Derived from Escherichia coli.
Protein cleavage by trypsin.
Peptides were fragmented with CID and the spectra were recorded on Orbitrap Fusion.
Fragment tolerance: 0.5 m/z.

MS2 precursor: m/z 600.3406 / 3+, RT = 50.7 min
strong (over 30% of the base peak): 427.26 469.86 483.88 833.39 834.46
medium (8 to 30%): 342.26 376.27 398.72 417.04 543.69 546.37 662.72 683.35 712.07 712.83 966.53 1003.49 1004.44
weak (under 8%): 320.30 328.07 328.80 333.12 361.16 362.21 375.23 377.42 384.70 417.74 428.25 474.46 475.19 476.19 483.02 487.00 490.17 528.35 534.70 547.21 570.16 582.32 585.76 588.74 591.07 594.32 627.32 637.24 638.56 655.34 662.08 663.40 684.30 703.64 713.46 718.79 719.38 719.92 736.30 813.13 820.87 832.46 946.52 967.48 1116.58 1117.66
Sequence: [TMT6plex]-GGTTHLGLPVFN[Deamidated]TVR
Probability correct: 0.98
Theoretical neutral mass: 1797.9940 Da; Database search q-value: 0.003; Source protein: Succinate--CoA ligase [ADP-forming] subunit alpha (sucD, P0AGF1); Protein positions: 44-58; Species: Escherichia coli; Order taken from the database: G1-T4, T13-R15
Fragment assignments: 375.23 [y3], 490.17 [y4], 637.24 [y5], 736.30 [y6], 833.39 [y7], 417.04 [y7 2+], 946.52 [y8], 1003.49 [y9], 1116.58 [y10], 627.32 [y11 2+], 546.37 [b4], 683.35 [b5], 342.26 [b5 2+], 398.72 [b6 2+], 966.53 [b8], 483.88 [b8 2+], 528.35 [b4-H2O], 427.26 [b7 2+ or b3-H2O], 547.21 [b4 M+1], 684.30 [b5 M+1], 834.46 [y7 M+1], 967.48 [b8 M+1], 1004.44 [y9 M+1], 1117.66 [y10 M+1]